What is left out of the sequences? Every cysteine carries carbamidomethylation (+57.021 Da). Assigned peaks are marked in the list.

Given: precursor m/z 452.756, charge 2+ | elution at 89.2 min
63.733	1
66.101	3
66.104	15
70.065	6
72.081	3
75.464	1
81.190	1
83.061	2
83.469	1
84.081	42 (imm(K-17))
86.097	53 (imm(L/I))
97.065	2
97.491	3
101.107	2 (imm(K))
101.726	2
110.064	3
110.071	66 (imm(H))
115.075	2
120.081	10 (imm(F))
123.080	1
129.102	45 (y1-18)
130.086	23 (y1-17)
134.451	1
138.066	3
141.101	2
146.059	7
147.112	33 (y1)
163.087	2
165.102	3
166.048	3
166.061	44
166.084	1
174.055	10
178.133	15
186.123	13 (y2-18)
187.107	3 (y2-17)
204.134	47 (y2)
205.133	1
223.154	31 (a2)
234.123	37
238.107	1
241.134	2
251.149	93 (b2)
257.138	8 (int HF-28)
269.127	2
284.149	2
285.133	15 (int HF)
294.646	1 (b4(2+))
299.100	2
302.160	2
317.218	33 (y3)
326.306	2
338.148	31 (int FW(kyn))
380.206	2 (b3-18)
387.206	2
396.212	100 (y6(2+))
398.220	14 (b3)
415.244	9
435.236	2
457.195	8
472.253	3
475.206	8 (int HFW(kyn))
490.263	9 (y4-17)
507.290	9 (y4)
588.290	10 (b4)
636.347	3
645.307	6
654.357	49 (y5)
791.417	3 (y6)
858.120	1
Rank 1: LHFW(kyn)LGK
Probability correct: 0.90
Molecular formula: C45H65N11O9 | Intensity explained: 77% | Measured neutral mass: 903.497 Da

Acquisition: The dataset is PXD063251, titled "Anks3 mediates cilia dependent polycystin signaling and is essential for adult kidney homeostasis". Material from Mus musculus was analysed. Conditions of this sample: strain: Pkd1 flox/flox; Pax8rtTA; TetOCre; material: primary kidney cell culture; extract: anti-Anks3 immunoprecipitate, 75 kDa gel band. The sample was digested using trypsin. The peptides were measured on Q Exactive Plus.